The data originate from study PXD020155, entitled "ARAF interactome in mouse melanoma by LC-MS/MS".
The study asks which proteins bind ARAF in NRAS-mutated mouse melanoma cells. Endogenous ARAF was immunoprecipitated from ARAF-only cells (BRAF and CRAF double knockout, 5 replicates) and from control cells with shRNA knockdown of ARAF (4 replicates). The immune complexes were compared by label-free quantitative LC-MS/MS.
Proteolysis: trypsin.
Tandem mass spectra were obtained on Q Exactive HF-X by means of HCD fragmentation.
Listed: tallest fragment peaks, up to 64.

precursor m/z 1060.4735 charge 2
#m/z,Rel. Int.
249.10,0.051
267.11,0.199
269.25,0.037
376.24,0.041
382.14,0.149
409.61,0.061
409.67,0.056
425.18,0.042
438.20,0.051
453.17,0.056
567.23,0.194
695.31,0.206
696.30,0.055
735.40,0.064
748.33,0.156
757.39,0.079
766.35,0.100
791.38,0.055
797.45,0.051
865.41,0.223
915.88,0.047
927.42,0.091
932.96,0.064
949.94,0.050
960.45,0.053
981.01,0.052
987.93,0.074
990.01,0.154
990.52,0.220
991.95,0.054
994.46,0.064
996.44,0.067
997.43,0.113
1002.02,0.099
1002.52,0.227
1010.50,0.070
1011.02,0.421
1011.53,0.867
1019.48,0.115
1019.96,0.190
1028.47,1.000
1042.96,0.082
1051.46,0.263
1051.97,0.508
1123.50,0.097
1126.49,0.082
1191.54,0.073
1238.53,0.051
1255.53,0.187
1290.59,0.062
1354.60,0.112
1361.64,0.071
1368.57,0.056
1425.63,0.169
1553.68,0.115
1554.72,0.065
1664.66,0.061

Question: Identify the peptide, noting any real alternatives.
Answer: {"HEDANKAVEEMNGKEM[+15.9949]SGK": 0.98}

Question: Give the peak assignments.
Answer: 249.10 b2-H2O+, 267.11 b2+, 382.14 b3+, 425.18 a4+, 438.20 y4+, 453.17 b4+, 695.31 b6+, 748.33 b7-H2O+, 766.35 b7+, 865.41 b8+, 927.42 y17++, 991.95 y18++, 994.46 b9+, 997.43 y9+, 1028.47 prec-CH4SO++, 1051.46 prec-H2O++, 1051.97 prec-NH3++, 1123.50 b10+, 1126.49 y10+, 1191.54 y11-CH4SO+, 1238.53 y11-NH3+, 1255.53 y11+, 1290.59 y12-CH4SO+, 1354.60 y12+, 1361.64 y13-CH4SO+, 1368.57 b12+, 1425.63 b13+, 1553.68 b14+

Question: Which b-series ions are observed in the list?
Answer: b2, b3, b4, b6, b7, b8, b9, b10, b12, b13 and b14.

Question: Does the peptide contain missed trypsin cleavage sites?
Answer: The sequence shows 2: after K6 and K14.